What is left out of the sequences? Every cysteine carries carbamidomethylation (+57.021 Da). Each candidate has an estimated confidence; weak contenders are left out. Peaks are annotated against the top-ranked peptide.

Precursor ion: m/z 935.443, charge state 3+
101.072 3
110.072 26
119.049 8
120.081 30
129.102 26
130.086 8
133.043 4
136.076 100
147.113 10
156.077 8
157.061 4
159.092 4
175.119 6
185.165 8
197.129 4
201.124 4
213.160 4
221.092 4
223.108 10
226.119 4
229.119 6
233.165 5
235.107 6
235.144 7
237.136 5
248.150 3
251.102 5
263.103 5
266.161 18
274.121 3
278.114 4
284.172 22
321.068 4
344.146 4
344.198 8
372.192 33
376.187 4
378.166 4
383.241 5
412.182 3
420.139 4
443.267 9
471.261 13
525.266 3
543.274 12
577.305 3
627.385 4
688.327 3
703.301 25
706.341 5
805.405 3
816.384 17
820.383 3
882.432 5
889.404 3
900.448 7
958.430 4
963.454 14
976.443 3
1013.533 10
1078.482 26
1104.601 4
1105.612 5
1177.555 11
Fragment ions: 147.113 is y1 +K, 284.172 is y2 +H, 383.241 is y3 +V, 543.274 is y4 +C, 703.301 is y5 +C, 816.384 is y6 +L, 963.454 is y7 +F, 1078.482 is y8 +D, 1177.555 is y9 +V, 372.192 is b3 +[Gln->pyro-Glu]-QFL, 471.261 is b4 +V, 900.448 is b8, 1013.533 is b9 +L, 129.102 is y1-H2O, 130.086 is y1-NH3, 266.161 is y2-H2O, 882.432 is b8-H2O, 344.198 is a3, 443.267 is a4, 185.165 is internal LV-CO, 201.124 is internal VE-CO, 213.160 is internal LV, 221.092 is internal YG, 223.108 is internal SY-CO, 229.119 is internal VE, 235.107 is internal DF-CO, 237.136 is internal VH, 251.102 is internal SY, 263.103 is internal DF, 274.121 is internal LC, 278.114 is internal YGG, 321.068 is internal CC, 344.146 is internal VED, 376.187 is internal DFL, 378.166 is internal YVD, 420.139 is internal CCV, 101.072 is Imm-Q, 110.072 is Imm-H, 120.081 is Imm-F, 133.043 is Imm-C(cam), 136.076 is Imm-Y
Rank 1: [Gln->pyro-Glu]-QFLVEDKGLYGGSSYVDFLCCVHK
Probability: 0.99
Modifications: cyclisation to pyroglutamate on the N-terminus
Calculated mass: 2803.2986 Da
From protein: Protein transport protein Sec24D (SEC24D, O94855)
Residues: 1002-1025
Taxon: Homo sapiens
Precursor neutral mass: 2803.307 Da

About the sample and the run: The biological source of the sample is Homo sapiens. Experimental condition: material: primary fibroblasts; treatment: interleukin 1-beta; extract: cytoplasmic fraction; method: Q Exactive, data-dependent, label-free. The digest was prepared with trypsin. Note that fragmentation was by HCD.